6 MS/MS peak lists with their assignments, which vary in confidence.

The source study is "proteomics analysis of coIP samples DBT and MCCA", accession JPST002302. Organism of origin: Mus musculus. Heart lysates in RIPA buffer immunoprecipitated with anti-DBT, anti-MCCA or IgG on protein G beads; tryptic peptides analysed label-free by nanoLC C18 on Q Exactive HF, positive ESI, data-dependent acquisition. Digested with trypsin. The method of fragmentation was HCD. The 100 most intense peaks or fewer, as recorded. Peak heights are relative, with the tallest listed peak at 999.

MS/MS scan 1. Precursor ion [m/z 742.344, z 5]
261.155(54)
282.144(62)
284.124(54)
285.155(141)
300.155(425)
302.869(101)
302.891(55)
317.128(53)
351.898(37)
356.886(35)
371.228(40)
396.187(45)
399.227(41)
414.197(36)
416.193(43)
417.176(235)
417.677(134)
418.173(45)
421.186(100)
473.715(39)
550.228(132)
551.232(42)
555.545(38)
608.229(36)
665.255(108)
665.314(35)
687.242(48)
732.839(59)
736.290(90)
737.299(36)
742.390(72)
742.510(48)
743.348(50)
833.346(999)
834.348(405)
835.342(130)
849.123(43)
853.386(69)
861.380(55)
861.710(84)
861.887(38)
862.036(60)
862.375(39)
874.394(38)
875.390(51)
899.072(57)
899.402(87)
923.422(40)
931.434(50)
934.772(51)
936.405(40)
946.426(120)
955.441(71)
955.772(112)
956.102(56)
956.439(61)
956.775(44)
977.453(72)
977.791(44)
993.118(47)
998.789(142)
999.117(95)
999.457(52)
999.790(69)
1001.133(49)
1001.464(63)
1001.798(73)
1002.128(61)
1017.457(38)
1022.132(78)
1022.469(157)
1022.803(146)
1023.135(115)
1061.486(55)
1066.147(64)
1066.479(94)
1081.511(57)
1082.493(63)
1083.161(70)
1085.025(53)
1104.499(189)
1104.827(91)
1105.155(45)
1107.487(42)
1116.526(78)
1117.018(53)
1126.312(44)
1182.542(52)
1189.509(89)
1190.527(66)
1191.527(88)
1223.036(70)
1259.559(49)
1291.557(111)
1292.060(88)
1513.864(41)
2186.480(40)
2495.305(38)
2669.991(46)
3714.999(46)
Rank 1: VEAVNMAEGIIHDTETKM[Oxidation]EEFKDQLPADEC[Carbamidomethyl]NK
Estimated probability: 50%
Alternatives: VEAVNM[Oxidation]AEGIIHDTETKMEEFKDQLPADEC[Carbamidomethyl]NK (40%)
Precursor neutral mass: 3706.684 Da
Assignments (best match):
| m/z | ion |
|---|---|
| 833.346 | y7 |
| 300.155 | b3 |
| 834.348 | y7 iso1 |
| 417.176 | y7++ |
| 1022.469 | y26+++ iso1 |
| 1022.803 | y26+++ iso2 |
| 285.155 | internal-AVN |
| 417.677 | y7++ iso1 |
| 550.228 | y4 |
| 946.426 | y8 |
| 1023.135 | y26+++ iso3 |
| 955.772 | y24+++ iso1 |
| 665.255 | y5 |
| 421.186 | y3 |
| 736.290 | y6 |
| 1189.509 | y10 |
| 1022.132 | y26+++ |
| 955.441 | y24+++ |
| 282.144 | b3-H2O |
| 956.439 | y24+++ iso3 |
| 732.839 | y12++ |
| 956.102 | y24+++ iso2 |
| 284.124 | internal-PAD |
| 261.155 | y2 |
| 317.128 | internal-NMA |
| 687.242 | internal-PADEC[Carbamidomethyl]N |
| 416.193 | internal-AVNM |
| 551.232 | y4 iso1 |
| 399.227 | b4 |
| 371.228 | a4 |
| 473.715 | y8++ |
| 737.299 | y6 iso1 |
| 414.197 | internal-EAVN |

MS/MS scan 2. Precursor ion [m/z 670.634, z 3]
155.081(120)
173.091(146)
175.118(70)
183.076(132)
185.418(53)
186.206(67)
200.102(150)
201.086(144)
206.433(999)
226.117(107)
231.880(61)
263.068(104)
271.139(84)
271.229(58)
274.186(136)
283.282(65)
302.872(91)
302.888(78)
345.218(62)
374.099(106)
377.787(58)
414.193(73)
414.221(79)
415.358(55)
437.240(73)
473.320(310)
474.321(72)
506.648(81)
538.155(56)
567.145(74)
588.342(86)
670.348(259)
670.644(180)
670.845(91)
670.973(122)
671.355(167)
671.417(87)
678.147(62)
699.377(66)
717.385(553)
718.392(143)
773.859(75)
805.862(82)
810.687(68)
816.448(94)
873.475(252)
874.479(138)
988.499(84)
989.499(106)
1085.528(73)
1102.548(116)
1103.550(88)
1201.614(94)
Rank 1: EAAQM[Oxidation]DM[Oxidation]VNDGVEDLRGK
Estimated probability: 99%
Bond coverage: 10 of 17
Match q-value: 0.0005
Precursor neutral mass: 2008.880 Da
Assignments:
| m/z | ion |
|---|---|
| 717.385 | y6 |
| 473.320 | y4 |
| 873.475 | y8 |
| 200.102 | internal-AQ |
| 173.091 | a2 |
| 201.086 | b2 |
| 718.392 | y6 iso1 |
| 874.479 | y8 iso1 |
| 183.076 | b2-H2O |
| 1102.548 | y10 |
| 263.068 | internal-M[Oxidation]D |
| 816.448 | y7 |
| 1201.614 | y11 |
| 1103.550 | y10 iso1 |
| 588.342 | y5 |
| 988.499 | y9 |
| 271.139 | internal-AAQ |
| 805.862 | y14++ |
| 773.859 | y14-CH4SO++ |
| 1085.528 | y10-NH3 |
| 437.240 | y8++ |
| 474.321 | y4 iso1 |
| 699.377 | y6-H2O |

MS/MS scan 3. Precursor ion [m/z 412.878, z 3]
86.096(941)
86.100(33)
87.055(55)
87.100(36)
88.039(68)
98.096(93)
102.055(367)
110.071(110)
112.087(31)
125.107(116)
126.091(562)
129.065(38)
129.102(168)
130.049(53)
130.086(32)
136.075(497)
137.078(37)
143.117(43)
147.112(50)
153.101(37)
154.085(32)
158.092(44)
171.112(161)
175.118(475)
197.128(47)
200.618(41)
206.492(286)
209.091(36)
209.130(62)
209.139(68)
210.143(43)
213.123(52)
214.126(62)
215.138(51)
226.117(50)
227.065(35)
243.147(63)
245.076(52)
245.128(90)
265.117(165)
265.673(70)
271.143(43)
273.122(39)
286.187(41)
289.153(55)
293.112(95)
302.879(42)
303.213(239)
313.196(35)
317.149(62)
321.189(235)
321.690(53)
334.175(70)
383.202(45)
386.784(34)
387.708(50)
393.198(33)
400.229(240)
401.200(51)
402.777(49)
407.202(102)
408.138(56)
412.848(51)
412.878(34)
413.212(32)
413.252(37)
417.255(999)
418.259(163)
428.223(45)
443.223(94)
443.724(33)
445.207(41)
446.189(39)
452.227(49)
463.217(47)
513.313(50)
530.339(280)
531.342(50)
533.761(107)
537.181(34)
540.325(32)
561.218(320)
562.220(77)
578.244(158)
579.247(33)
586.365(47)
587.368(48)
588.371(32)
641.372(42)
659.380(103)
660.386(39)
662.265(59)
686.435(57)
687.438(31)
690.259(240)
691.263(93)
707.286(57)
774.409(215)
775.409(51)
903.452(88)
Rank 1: [Acetyl]-KYEDEINKR
Estimated probability: 99%
Bond coverage: 8 of 8
Precursor neutral mass: 1235.612 Da
Assignments:
| m/z | ion |
|---|---|
| 417.255 | y3 |
| 86.096 | imm(L/I) |
| 136.075 | imm(Y) |
| 175.118 | y1 |
| 102.055 | imm(E) |
| 561.218 | b4-NH3 |
| 530.339 | y4 |
| 690.259 | b5-NH3 |
| 400.229 | y3-NH3 |
| 303.213 | y2 |
| 321.189 | y5-H2O++ |
| 774.409 | y6 |
| 265.117 | internal-YE-CO |
| 418.259 | y3 iso1 |
| 171.112 | b1 |
| 578.244 | b4 |
| 533.761 | y8++ |
| 659.380 | y5 |
| 407.202 | p-NH3+++ |
| 293.112 | internal-YE |
| 443.223 | y7-H2O++ |
| 691.263 | b5-NH3 iso1 |
| 903.452 | y7 |
| 562.220 | b4-NH3 iso1 |
| 265.673 | y4++ |
| 334.175 | b2 |
| 88.039 | imm(D) |
| 209.130 | y3++ |
| 317.149 | b2-NH3 |
| 707.286 | b5 |
| 408.138 | internal-YED |
| 87.055 | imm(N) |
| 321.690 | y5-H2O++ iso1 |
| 245.076 | internal-ED |
| 775.409 | y6 iso1 |
| 531.342 | y4 iso1 |
| 387.708 | y6++ |
| 513.313 | y4-NH3 |
| 452.227 | y7++ |
| 463.217 | b3 |
| 158.092 | y1-NH3 |
| 143.117 | a1 |
| 641.372 | y5-H2O |
| 286.187 | y2-NH3 |
| 200.618 | y3-NH3++ |
| 445.207 | b3-H2O |
| 446.189 | b3-NH3 |
| 660.386 | y5 iso1 |
| 137.078 | imm(Y) iso1 |
| 87.100 | imm(L/I) iso1 |
| 227.065 | internal-ED-H2O |
| 412.878 | p+++ |
| 537.181 | internal-YEDE |
| 579.247 | b4 iso1 |
| 443.724 | y7-H2O++ iso1 |
| 413.212 | p+++ iso1 |
| 112.087 | imm(R-NH3) |

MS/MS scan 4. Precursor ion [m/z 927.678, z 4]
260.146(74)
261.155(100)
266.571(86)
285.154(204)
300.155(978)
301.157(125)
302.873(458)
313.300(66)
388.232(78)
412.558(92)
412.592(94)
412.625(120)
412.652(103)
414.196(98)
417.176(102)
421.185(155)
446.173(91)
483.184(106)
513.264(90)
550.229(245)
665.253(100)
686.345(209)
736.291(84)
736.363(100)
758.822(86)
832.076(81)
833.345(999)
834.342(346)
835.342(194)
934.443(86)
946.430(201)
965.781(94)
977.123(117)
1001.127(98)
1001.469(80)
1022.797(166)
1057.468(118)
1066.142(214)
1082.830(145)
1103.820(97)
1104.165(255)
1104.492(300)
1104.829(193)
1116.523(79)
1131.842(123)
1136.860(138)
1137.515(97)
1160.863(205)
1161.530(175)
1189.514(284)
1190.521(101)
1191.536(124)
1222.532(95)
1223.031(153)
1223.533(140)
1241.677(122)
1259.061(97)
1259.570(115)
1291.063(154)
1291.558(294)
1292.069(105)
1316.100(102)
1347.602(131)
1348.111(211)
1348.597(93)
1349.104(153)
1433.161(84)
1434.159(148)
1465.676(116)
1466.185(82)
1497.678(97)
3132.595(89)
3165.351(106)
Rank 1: VEAVNMAEGIIHDTETKM[Oxidation]EEFKDQLPADEC[Carbamidomethyl]NK
Estimated probability: 90%
Bond coverage: 14 of 31
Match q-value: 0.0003
Precursor neutral mass: 3706.683 Da
Assignments:
| m/z | ion |
|---|---|
| 833.345 | y7 |
| 300.155 | b3 |
| 834.342 | y7 iso1 |
| 1291.558 | y21++ iso1 |
| 1189.514 | y10 |
| 550.229 | y4 |
| 1348.111 | y22++ iso1 |
| 285.154 | internal-AVN |
| 946.430 | y8 |
| 835.342 | y7 iso2 |
| 421.185 | y3 |
| 1291.063 | y21++ |
| 1223.031 | y20++ iso1 |
| 1223.533 | y20++ iso2 |
| 1347.602 | y22++ |
| 301.157 | b3 iso1 |
| 1057.468 | y9-NH3 |
| 1259.570 | y21-CH4SO++ iso1 |
| 483.184 | internal-HDTE |
| 1292.069 | y21++ iso2 |
| 417.176 | y7++ |
| 1190.521 | y10 iso1 |
| 665.253 | y5 |
| 261.155 | y2 |
| 414.196 | internal-EAVN |
| 1259.061 | y21-CH4SO++ |
| 1103.820 | y28+++ |
| 1222.532 | y20++ |
| 446.173 | internal-NMAE |
| 513.264 | b5 |
| 736.291 | y6 |

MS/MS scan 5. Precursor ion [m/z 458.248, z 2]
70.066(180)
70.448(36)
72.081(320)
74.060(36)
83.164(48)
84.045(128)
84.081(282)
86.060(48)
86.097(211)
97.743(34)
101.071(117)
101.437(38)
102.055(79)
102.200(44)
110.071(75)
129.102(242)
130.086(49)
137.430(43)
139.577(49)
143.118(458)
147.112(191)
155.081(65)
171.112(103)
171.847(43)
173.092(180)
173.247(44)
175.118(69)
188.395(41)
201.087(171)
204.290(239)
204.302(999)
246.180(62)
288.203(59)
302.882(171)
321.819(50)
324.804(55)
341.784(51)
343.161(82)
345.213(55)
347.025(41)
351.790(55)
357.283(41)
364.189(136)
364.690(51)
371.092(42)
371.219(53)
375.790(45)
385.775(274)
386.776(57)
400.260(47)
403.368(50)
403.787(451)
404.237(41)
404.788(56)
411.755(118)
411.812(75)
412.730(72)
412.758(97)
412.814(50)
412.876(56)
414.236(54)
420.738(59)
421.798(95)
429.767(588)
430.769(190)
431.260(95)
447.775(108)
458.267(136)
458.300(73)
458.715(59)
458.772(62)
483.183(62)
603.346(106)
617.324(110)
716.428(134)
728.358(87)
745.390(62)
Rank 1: AVQADGQVK
Estimated probability: 80%
Precursor neutral mass: 914.481 Da
Assignments:
| m/z | ion |
|---|---|
| 143.118 | a2 |
| 72.081 | imm(V) |
| 84.081 | imm(K-NH3) |
| 129.102 | y1-H2O |
| 147.112 | y1 |
| 364.189 | y7-H2O++ |
| 84.045 | imm(Q-NH3) |
| 101.071 | imm(Q) |
| 617.324 | y6 |
| 171.112 | b2 |
| 431.260 | y4 |
| 728.358 | y7-NH3 |
| 745.390 | y7 |
| 246.180 | y2 |
| 414.236 | y4-NH3 |
| 364.690 | y7-H2O++ iso1 |
| 130.086 | y1-NH3 |

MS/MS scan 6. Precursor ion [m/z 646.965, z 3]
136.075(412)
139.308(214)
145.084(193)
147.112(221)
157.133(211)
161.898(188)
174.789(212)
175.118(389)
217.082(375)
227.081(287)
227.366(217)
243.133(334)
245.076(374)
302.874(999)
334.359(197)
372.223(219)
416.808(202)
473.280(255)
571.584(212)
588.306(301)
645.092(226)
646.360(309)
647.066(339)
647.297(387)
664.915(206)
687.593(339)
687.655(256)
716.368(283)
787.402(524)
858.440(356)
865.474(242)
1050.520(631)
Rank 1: DESSPYAAM[Oxidation]LAAQDVAQR
Estimated probability: 90%
Bond coverage: 7 of 17
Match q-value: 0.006
Precursor neutral mass: 1937.873 Da
Assignments:
| m/z | ion |
|---|---|
| 787.402 | y7 |
| 136.075 | imm(Y) |
| 175.118 | y1 |
| 217.082 | a2 |
| 245.076 | b2 |
| 858.440 | y8 |
| 588.306 | y5 |
| 716.368 | y6 |
| 473.280 | y4 |